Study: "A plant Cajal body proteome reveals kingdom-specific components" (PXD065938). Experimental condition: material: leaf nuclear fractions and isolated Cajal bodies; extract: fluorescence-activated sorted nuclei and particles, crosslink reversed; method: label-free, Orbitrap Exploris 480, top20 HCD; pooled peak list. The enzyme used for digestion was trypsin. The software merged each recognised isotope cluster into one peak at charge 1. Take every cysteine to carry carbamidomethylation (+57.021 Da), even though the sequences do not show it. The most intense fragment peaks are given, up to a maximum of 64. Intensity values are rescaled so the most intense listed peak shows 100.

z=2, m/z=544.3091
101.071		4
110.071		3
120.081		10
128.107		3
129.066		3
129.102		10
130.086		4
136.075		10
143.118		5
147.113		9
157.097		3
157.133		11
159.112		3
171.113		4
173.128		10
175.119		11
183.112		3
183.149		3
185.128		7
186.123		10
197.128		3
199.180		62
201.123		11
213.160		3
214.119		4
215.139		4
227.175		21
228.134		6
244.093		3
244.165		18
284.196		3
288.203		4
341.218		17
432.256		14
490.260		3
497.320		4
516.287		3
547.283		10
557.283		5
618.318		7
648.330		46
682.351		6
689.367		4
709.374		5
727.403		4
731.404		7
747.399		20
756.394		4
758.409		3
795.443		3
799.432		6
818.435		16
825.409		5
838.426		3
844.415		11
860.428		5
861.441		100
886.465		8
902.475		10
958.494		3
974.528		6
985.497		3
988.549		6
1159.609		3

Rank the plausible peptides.
LINVTDSGLR
Probability correct: 0.99

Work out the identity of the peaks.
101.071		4 [unknown]
110.071		3 [unknown]
120.081		10 [unknown]
128.107		3 [unknown]
129.066		3 [unknown]
129.102		10 [unknown]
130.086		4 [unknown]
136.075		10 [unknown]
143.118		5 [int(GL-28)]
147.113		9 [unknown]
157.097		3 [unknown]
157.133		11 [unknown]
159.112		3 [unknown]
171.113		4 [int(GL)]
173.128		10 [int(VT-28)]
175.119		11 [y1]
183.112		3 [int(VT-18)]
183.149		3 [unknown]
185.128		7 [unknown]
186.123		10 [int(NV-28)]
197.128		3 [unknown]
199.180		62 [a2]
201.123		11 [int(VT)]
213.160		3 [unknown]
214.119		4 [int(NV)]
215.139		4 [unknown]
227.175		21 [b2]
228.134		6 [int(IN)]
244.093		3 [unknown]
244.165		18 [unknown]
284.196		3 [unknown]
288.203		4 [y2]
341.218		17 [b3]
432.256		14 [y4]
490.260		3 [unknown]
497.320		4 [unknown]
516.287		3 [unknown]
547.283		10 [y5]
557.283		5 [unknown]
618.318		7 [unknown]
648.330		46 [y6]
682.351		6 [unknown]
689.367		4 [unknown]
709.374		5 [unknown]
727.403		4 [unknown]
731.404		7 [unknown]
747.399		20 [y7]
756.394		4 [unknown]
758.409		3 [unknown]
795.443		3 [unknown]
799.432		6 [unknown]
818.435		16 [unknown]
825.409		5 [unknown]
838.426		3 [unknown]
844.415		11 [y8-17]
860.428		5 [unknown]
861.441		100 [y8]
886.465		8 [unknown]
902.475		10 [unknown]
958.494		3 [unknown]
974.528		6 [y9]
985.497		3 [unknown]
988.549		6 [unknown]
1159.609		3 [unknown]

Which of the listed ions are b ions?
b2 and b3.